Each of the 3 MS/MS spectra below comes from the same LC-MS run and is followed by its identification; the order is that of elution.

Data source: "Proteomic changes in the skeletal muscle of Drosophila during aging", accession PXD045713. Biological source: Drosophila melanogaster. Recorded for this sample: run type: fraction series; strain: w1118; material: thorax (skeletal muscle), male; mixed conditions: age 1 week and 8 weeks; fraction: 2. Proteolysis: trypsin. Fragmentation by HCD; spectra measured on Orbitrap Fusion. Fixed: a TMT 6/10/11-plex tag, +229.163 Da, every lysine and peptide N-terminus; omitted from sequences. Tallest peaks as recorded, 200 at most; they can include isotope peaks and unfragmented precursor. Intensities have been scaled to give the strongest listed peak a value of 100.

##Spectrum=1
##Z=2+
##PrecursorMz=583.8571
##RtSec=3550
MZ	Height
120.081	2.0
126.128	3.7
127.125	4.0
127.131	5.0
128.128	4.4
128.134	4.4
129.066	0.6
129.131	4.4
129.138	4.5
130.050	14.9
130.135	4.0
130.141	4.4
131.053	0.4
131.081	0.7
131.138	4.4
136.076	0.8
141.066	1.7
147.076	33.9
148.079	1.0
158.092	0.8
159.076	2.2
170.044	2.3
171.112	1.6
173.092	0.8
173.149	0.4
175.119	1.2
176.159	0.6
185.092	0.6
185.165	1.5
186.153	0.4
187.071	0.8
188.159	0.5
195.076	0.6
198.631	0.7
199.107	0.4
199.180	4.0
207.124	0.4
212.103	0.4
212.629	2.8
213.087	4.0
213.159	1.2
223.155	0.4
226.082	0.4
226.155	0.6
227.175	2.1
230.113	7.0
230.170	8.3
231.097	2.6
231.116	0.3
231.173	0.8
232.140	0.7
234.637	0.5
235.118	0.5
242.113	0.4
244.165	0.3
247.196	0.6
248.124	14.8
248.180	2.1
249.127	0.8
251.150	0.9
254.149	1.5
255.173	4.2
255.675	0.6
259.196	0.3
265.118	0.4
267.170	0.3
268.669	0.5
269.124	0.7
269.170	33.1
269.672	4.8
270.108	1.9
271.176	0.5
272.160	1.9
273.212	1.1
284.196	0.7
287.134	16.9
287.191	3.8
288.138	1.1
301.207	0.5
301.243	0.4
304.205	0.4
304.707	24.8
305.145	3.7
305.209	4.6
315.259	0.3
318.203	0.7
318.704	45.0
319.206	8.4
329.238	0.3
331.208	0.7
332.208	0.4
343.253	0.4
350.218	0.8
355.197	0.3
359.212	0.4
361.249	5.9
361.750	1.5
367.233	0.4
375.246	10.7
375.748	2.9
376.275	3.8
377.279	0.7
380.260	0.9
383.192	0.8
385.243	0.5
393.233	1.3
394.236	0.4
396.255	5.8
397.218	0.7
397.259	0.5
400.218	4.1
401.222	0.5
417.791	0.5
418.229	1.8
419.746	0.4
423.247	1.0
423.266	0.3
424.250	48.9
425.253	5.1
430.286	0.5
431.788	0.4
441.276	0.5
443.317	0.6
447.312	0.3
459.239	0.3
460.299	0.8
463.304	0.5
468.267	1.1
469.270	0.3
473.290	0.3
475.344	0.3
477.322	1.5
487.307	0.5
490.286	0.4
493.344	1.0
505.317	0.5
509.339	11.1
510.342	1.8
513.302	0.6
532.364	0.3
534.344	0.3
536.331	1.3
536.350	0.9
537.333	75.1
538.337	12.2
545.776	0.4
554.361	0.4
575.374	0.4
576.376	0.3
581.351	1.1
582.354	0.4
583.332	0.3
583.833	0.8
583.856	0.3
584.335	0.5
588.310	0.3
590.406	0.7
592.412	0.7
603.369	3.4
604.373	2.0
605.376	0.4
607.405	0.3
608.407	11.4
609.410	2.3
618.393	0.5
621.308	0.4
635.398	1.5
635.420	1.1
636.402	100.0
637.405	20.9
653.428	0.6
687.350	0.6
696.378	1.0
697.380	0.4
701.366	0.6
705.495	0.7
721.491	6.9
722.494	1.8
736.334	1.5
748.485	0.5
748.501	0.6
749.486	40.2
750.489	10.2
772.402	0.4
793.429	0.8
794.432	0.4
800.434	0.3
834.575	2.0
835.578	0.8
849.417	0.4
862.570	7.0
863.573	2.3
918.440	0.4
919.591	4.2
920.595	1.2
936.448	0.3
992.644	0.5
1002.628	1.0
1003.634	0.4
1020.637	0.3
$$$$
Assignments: 147.076 [y1], 248.124 [y2], 305.145 [y3], 418.229 [y4], 287.191 [b1], 424.250 [b2], 537.333 [b3], 636.402 [b4], 318.704 [b4(2+)], 749.486 [b5], 375.246 [b5(2+)], 862.570 [b6], 431.788 [b6(2+)], 919.591 [b7], 460.299 [b7(2+)], 1020.637 [b8], 129.066 [y1-H2O], 230.113 [y2-H2O], 231.097 [y2-NH3], 287.134 [y3-H2O], 400.218 [y4-H2O], 513.302 [y5-H2O], 618.393 [b4-H2O], 1002.628 [b8-H2O], 259.196 [a1], 396.255 [a2], 509.339 [a3], 608.407 [a4], 721.491 [a5], 834.575 [a6], 992.644 [a8], 583.856 [precursor(2+)], 131.081 [internal-GT-CO], 141.066 [internal-GT-H2O], 159.076 [internal-GT], 171.112 [internal-IG], 185.165 [internal-LV-CO], 199.180 [internal-II-CO], 213.159 [internal-LV], 223.155 [internal-HL-CO], 227.175 [internal-II], 251.150 [internal-HL], 254.149 [internal-IGT-H2O], 272.160 [internal-IGT], 284.196 [internal-IIG], 350.218 [internal-HLV], 385.243 [internal-IIGT], 463.304 [internal-HLVI], 230.170 [cleaved tag], 126.128 [reporter], 127.125 [reporter], 127.131 [reporter], 128.128 [reporter], 128.134 [reporter], 129.131 [reporter], 129.138 [reporter], 130.135 [reporter], 130.141 [reporter], 131.138 [reporter], 148.079 [y1 isotope], 231.116 [y2-H2O isotope], 231.173 [cleaved tag isotope], 249.127 [y2 isotope], 288.138 [y3-H2O isotope], 319.206 [b4(2+) isotope], 375.748 [b5(2+) isotope], 397.259 [a2 isotope], 401.222 [y4-H2O isotope], 425.253 [b2 isotope], 510.342 [a3 isotope], 538.337 [b3 isotope], 609.410 [a4 isotope], 637.405 [b4 isotope], 722.494 [a5 isotope], 750.489 [b5 isotope], 835.578 [a6 isotope], 863.573 [b6 isotope], 920.595 [b7 isotope], 1003.634 [b8-H2O isotope]
Suggested sequence: GHLVIIGTQ [99%]
Modifications: only the fixed ones
Neutral mass: 1165.700 Da

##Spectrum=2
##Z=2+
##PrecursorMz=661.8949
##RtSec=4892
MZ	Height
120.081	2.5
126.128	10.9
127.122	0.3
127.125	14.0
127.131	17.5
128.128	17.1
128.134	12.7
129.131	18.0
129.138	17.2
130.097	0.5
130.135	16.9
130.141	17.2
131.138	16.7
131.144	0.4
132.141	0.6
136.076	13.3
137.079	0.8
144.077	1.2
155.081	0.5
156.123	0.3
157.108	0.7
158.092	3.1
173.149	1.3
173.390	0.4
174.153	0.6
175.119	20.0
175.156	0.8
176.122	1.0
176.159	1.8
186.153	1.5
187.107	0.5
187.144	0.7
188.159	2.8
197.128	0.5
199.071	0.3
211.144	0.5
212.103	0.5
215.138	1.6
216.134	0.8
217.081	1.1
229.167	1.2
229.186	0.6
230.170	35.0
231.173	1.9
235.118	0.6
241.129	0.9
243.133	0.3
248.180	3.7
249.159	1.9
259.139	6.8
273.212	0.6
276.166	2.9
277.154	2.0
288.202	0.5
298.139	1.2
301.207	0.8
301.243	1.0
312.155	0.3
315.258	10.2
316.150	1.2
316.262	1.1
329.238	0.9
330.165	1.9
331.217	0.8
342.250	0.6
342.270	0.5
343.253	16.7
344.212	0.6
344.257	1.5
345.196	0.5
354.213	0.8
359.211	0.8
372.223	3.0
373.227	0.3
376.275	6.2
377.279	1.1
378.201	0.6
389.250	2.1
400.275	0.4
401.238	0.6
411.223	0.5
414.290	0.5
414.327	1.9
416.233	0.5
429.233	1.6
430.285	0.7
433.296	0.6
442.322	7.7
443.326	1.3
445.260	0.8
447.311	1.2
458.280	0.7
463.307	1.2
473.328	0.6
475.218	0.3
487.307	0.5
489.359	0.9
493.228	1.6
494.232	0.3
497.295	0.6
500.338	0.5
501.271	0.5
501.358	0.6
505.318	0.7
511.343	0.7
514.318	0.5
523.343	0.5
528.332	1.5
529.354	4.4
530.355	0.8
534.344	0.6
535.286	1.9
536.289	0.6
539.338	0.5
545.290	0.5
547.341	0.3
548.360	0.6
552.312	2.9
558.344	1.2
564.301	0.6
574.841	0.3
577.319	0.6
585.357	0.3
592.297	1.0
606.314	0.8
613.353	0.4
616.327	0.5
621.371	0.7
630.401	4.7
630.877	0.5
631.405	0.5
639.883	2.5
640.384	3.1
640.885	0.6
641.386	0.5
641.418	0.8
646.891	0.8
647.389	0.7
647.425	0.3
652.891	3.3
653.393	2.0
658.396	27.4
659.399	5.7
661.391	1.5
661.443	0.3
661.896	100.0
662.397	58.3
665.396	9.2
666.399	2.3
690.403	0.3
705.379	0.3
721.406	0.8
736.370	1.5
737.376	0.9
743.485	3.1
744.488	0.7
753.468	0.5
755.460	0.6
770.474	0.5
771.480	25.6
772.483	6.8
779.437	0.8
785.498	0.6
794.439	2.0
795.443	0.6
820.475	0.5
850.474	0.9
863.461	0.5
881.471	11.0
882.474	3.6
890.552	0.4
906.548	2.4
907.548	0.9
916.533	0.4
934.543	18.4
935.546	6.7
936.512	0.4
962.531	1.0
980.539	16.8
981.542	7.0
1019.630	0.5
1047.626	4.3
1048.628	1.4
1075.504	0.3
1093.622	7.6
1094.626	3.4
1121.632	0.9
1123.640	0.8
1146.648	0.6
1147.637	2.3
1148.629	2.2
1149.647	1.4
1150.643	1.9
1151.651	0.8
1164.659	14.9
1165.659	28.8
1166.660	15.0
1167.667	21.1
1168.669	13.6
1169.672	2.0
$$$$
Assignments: 175.119 [y1], 276.166 [y2], 389.250 [y3], 552.312 [y4], 665.396 [y5], 794.439 [y6], 881.471 [y7], 980.539 [y8], 343.253 [b1], 442.322 [b2], 529.354 [b3], 658.396 [b4], 771.480 [b5], 934.543 [b6], 1047.626 [b7], 157.108 [y1-H2O], 158.092 [y1-NH3], 259.139 [y2-NH3], 372.223 [y3-NH3], 535.286 [y4-NH3], 863.461 [y7-H2O], 962.531 [y8-H2O], 511.343 [b3-H2O], 640.384 [b4-H2O], 753.468 [b5-H2O], 916.533 [b6-H2O], 315.258 [a1], 414.327 [a2], 501.358 [a3], 630.401 [a4], 743.485 [a5], 906.548 [a6], 1019.630 [a7], 652.891 [precursor-H2O(2+)], 661.896 [precursor(2+)], 187.107 [internal-VS], 187.144 [internal-LT-CO], 197.128 [internal-LT-H2O], 199.071 [internal-SE-H2O], 215.138 [internal-LT], 217.081 [internal-SE], 243.133 [internal-EI], 249.159 [internal-IY-CO], 277.154 [internal-IY], 298.139 [internal-VSE-H2O], 312.155 [internal-SEI-H2O], 316.150 [internal-VSE], 330.165 [internal-SEI], 378.201 [internal-YLT], 429.233 [internal-VSEI], 493.228 [internal-SEIY], 136.076 [immonium Y], 230.170 [cleaved tag], 126.128 [reporter], 127.122 [reporter], 127.125 [reporter], 127.131 [reporter], 128.128 [reporter], 128.134 [reporter], 129.131 [reporter], 129.138 [reporter], 130.135 [reporter], 130.141 [reporter], 131.138 [reporter], 131.144 [reporter], 132.141 [reporter isotope], 137.079 [immonium Y isotope], 176.122 [y1 isotope], 231.173 [cleaved tag isotope], 316.262 [a1 isotope], 344.257 [b1 isotope], 373.227 [y3-NH3 isotope], 443.326 [b2 isotope], 494.232 [internal-SEIY isotope], 530.355 [b3 isotope], 536.289 [y4-NH3 isotope], 631.405 [a4 isotope], 641.386 [b4-H2O isotope], 653.393 [precursor-H2O(2+) isotope], 659.399 [b4 isotope], 662.397 [precursor(2+) isotope], 666.399 [y5 isotope], 744.488 [a5 isotope], 772.483 [b5 isotope], 795.443 [y6 isotope], 882.474 [y7 isotope], 907.548 [a6 isotope], 935.546 [b6 isotope], 981.542 [y8 isotope], 1048.628 [b7 isotope]
Suggested sequence: LVSEIYLTR [99%]
Modifications: only the fixed ones
Neutral mass: 1321.775 Da

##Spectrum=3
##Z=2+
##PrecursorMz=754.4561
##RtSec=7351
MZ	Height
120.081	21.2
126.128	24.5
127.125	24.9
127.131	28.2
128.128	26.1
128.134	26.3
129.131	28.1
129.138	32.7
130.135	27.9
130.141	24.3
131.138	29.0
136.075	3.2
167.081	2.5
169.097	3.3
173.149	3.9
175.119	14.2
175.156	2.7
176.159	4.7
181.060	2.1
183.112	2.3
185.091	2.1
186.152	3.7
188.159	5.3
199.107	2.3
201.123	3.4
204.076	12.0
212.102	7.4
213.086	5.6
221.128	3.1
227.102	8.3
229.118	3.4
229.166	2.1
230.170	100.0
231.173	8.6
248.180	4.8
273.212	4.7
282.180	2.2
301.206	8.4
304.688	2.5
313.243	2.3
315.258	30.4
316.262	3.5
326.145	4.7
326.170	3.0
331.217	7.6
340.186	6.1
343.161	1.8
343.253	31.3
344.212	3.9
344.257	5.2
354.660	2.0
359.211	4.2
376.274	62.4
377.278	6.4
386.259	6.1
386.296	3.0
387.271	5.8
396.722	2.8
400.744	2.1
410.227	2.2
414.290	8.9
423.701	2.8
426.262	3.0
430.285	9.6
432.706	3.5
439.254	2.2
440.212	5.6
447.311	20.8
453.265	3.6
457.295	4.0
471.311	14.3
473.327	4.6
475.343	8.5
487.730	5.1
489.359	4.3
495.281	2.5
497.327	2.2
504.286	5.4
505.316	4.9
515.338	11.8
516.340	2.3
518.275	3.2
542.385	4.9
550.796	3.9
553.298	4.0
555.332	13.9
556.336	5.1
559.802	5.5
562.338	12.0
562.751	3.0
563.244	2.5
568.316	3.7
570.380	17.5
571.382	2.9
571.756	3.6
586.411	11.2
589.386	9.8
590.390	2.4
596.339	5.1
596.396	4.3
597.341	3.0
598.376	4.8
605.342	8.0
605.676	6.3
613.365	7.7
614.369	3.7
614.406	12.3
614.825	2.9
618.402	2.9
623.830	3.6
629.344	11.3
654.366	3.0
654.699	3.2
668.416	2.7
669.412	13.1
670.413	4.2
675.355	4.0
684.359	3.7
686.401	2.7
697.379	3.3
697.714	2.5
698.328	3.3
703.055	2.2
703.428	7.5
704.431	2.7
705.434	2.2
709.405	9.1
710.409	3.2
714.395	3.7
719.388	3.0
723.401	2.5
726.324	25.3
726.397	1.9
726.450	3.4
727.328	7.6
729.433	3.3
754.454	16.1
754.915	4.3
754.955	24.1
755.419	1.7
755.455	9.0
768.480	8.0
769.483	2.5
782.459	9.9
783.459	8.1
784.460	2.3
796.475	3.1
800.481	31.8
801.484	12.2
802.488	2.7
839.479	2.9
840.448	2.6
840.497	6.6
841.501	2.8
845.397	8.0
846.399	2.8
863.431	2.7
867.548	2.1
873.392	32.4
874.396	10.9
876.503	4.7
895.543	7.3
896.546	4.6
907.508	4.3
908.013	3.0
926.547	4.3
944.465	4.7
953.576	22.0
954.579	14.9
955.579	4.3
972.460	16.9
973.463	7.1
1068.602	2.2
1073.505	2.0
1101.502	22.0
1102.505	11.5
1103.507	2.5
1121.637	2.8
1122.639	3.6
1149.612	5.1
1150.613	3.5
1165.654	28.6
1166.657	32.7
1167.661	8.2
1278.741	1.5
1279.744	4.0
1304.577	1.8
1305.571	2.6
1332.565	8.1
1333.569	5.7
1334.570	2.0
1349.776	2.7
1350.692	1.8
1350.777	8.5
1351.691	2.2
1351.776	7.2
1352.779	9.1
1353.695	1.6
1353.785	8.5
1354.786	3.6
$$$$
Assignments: 175.119 [y1], 387.271 [y3], 613.365 [y5], 726.450 [y6], 840.497 [y7], 953.576 [y8], 1068.602 [y9], 1165.654 [y10], 343.253 [b1], 555.332 [b3], 668.416 [b4], 782.459 [b5], 895.543 [b6], 1121.637 [b8], 596.339 [y5-NH3], 315.258 [a1], 867.548 [a6], 754.454 [precursor(2+)], 230.170 [cleaved tag], 126.128 [reporter], 127.125 [reporter], 127.131 [reporter], 128.128 [reporter], 128.134 [reporter], 129.131 [reporter], 129.138 [reporter], 130.135 [reporter], 130.141 [reporter], 131.138 [reporter], 231.173 [cleaved tag isotope], 316.262 [a1 isotope], 344.257 [b1 isotope], 556.336 [b3 isotope], 597.341 [y5-NH3 isotope], 614.369 [y5 isotope], 754.955 [precursor(2+) isotope], 755.455 [precursor(2+) 2nd isotope], 783.459 [b5 isotope], 784.460 [b5 2nd isotope], 841.501 [y7 isotope], 896.546 [b6 isotope], 954.579 [y8 isotope], 955.579 [y8 2nd isotope], 1122.639 [b8 isotope], 1166.657 [y10 isotope], 1167.661 [y10 2nd isotope]
Suggested sequence: LPDLNLPELVR [90%]
Modifications: only the fixed ones
Protein's organism: Drosophila melanogaster
Neutral mass: 1506.898 Da